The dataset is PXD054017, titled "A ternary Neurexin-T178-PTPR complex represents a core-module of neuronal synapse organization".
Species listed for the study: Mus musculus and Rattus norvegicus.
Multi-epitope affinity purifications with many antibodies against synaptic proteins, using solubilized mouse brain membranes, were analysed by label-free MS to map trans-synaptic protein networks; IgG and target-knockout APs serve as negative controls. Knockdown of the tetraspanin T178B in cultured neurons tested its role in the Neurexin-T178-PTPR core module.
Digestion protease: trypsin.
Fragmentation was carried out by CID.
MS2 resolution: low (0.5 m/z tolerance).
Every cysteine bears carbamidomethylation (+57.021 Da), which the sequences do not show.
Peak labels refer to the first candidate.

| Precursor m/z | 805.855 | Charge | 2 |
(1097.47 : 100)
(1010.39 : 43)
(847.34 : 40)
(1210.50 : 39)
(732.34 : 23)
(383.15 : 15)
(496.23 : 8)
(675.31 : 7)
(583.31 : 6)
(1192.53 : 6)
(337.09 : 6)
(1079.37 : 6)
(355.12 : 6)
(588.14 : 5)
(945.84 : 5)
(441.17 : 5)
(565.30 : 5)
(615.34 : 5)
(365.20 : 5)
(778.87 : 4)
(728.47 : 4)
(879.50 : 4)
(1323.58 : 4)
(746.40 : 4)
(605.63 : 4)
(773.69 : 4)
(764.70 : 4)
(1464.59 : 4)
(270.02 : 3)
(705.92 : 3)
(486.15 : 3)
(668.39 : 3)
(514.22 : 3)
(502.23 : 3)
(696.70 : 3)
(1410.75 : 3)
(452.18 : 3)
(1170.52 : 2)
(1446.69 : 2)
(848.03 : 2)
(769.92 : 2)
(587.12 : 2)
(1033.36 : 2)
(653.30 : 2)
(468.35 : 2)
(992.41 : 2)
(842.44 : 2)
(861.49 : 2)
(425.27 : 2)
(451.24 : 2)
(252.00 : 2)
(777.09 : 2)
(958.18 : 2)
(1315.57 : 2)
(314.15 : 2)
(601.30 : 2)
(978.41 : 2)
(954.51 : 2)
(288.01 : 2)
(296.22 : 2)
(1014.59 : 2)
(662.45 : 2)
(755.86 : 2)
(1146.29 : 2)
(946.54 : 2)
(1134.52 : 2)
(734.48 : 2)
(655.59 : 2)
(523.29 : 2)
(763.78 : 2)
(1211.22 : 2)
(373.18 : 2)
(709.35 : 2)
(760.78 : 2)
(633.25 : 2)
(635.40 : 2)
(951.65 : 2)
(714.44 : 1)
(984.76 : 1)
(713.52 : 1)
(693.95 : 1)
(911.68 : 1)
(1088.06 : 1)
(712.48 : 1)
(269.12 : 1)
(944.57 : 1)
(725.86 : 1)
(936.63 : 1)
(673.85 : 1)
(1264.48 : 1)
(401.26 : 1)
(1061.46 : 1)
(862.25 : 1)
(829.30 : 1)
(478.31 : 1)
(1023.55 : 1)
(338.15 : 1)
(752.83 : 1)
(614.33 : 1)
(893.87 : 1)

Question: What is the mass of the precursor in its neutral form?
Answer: Using (m/z − 1.00728) × 2, the mass is 1609.695 Da.

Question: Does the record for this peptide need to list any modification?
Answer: Yes, the peptide is modified: oxidation on M11.

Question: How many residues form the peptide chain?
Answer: A total of 14 residues.

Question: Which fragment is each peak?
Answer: 1097.47: y9, 1010.39: y8, 847.34: y7, 1210.50: y10, 732.34: y6, 383.15: b4-H2O, 496.23: b5-H2O, 675.31: y5, 583.31: b6-H2O, 1192.53: y10-H2O, 1079.37: y9-H2O, 588.14: y4, 441.17: y3, 879.50: b8, 1323.58: y11, 746.40: b7-H2O, 1464.59: b13, 270.02: b3-H2O, 705.92: y12^2, 514.22: b5, 1410.75: y12, 1170.52: b11, 1446.69: b13-H2O, 992.41: y8-H2O, 861.49: b8-H2O

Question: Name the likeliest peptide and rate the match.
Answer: EASILSYDGSM(+15.99)YMK [secure]

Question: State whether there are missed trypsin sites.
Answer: None were missed.

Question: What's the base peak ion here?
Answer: The signal at m/z 1097.47 is annotated y9: the last 9 residues (SYDGSMYMK), charge 1+.

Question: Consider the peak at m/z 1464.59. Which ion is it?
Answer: The m/z 1464.59 peak is b13, meaning the first 13 residues (EASILSYDGSMYM), charge 1+.